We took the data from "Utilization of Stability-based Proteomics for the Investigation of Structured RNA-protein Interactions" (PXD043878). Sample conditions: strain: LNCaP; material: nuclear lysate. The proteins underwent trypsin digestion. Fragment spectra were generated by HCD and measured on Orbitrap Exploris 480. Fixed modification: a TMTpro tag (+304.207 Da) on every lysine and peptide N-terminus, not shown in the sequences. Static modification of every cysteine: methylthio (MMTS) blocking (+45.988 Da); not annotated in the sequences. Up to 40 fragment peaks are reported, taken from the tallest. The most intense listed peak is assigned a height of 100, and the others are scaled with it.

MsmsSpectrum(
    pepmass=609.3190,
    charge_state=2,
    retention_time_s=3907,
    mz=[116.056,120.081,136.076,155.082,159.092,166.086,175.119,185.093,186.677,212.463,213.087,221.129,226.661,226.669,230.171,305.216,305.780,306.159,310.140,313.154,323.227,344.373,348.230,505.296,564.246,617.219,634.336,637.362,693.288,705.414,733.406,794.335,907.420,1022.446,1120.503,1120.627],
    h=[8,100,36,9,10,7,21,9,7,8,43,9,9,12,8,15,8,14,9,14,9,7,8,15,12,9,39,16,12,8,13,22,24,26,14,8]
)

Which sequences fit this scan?
AEEVATFF - very high

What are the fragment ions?
120.08 → imm(F)
166.09 → y1
305.22 → tag ion
313.15 → y2
505.30 → b2
634.34 → b3
705.41 → a4
733.41 → b4

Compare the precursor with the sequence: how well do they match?
Calculated m/z 609.3223 implies an error of -5.4 ppm.

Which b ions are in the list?
b2, b3 and b4.